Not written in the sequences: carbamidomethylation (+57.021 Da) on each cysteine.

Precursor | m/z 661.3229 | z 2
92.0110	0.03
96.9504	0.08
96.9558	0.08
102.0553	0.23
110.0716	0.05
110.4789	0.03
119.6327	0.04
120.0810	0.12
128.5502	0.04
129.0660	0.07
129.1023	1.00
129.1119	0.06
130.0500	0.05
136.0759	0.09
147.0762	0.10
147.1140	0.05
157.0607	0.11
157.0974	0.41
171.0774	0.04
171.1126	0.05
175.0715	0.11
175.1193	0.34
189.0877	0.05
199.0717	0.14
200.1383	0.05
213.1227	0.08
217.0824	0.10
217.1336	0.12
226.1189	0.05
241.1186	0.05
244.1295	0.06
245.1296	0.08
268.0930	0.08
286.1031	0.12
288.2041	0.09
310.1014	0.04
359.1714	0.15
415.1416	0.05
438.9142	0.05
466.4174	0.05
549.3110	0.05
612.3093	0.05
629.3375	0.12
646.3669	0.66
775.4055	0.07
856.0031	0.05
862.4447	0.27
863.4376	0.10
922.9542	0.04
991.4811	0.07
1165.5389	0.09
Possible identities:
  GVSSESEPFNLR (confidence 0.99)
PTMs: none | Mass error: +0.2 ppm | Intensity explained: 76% | Measured neutral mass: 1320.631 Da
Annotation:
- 175.12: y1
- 288.20: y2
- 549.31: y4
- 646.37: y5
- 775.41: y6
- 862.44: y7
- 991.48: y8
- 1165.54: y10
- 157.10: b2
- 244.13: b3
- 629.34: y5-NH3
- 226.12: b3-H2O
- 129.10: a2
- 147.08: int(SS-CO)
- 157.06: int(SS-H2O)
- 175.07: int(SS)
- 189.09: int(SE-CO)
- 199.07: int(SE-H2O)
- 217.08: int(SE)
- 217.13: int(PF-CO)
- 245.13: int(PF)
- 359.17: int(PFN)
- 102.06: imm E
- 120.08: imm F
- 129.11: imm R

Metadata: Proteolysis: trypsin. Peptide fragmentation: HCD.